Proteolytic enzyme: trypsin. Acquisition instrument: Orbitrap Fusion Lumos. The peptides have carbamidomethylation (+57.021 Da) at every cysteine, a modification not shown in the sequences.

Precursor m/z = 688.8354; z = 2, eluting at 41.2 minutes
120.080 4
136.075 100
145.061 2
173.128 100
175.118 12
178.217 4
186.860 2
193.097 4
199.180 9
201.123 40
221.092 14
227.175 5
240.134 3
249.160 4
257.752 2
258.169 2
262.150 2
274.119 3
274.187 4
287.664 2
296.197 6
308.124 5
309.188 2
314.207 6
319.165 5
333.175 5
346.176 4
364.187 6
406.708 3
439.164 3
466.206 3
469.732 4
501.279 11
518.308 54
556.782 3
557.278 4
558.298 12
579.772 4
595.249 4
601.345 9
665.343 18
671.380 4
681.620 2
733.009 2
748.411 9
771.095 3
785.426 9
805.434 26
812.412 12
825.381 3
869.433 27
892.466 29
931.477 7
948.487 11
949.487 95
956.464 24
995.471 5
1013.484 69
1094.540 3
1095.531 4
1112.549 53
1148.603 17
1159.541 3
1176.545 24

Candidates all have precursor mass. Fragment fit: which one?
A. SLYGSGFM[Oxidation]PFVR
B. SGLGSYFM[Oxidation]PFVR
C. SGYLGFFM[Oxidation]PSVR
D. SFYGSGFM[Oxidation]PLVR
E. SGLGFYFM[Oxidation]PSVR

Candidate A, SLYGSGFM[Oxidation]PFVR. The number of matched b and y ions is 12 for A, 7 for B, 5 for C, 2 for D and 3 for E.

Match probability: 99%
Peaks accounted for: 175.118 is y1 | 274.187 is y2 | 518.308 is y4 | 665.343 is y5 | 812.412 is y6 | 406.708 is y6^2 | 869.433 is y7 | 956.464 is y8 | 1013.484 is y9 | 1176.545 is y10 | 201.123 is b2 | 364.187 is b3 | 501.279 is y4-17 | 601.345 is y5-64 | 748.411 is y6-64 | 805.434 is y7-64 | 892.466 is y8-64 | 469.732 is y8-18^2 | 949.487 is y9-64 | 995.471 is y9-18 | 1112.549 is y10-64 | 579.772 is y10-18^2 | 346.176 is b3-18 | 173.128 is a2 | 145.061 is GS internal | 193.097 is YG-28 internal | 221.092 is YG internal | 308.124 is YGS internal | 439.164 is SGFM[Oxidation] internal | 120.080 is imm. F | 136.075 is imm. Y